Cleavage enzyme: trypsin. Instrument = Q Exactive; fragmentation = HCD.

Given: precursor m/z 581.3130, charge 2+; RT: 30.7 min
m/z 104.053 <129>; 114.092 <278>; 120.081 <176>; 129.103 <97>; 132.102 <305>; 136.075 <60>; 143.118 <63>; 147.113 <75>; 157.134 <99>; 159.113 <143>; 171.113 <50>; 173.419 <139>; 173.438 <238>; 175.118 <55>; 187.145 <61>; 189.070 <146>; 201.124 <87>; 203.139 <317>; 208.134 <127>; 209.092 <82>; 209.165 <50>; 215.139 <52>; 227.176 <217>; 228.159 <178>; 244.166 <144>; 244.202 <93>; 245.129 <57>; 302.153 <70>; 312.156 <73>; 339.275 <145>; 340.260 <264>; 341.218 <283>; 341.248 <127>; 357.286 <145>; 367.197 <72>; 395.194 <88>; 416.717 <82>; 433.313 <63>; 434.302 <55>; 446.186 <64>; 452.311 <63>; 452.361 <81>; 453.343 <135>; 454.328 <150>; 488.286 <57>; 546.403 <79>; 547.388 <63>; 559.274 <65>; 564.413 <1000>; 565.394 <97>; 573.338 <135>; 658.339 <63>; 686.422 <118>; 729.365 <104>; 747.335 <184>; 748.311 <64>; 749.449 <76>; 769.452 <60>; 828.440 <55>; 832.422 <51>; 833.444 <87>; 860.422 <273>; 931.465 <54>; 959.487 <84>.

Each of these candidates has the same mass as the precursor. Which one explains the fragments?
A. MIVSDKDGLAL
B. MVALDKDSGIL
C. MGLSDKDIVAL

C fits best. Looking at matched b and y ions, we get 5 for A, 3 for B and 7 for C.

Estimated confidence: near certain
Peak labels:
- 104.053: immonium M
- 114.092: y1-H2O
- 132.102: y1
- 189.070: b2
- 203.139: y2
- 302.153: b3
- 747.335: b7
- 832.422: a8
- 860.422: b8
- 959.487: b9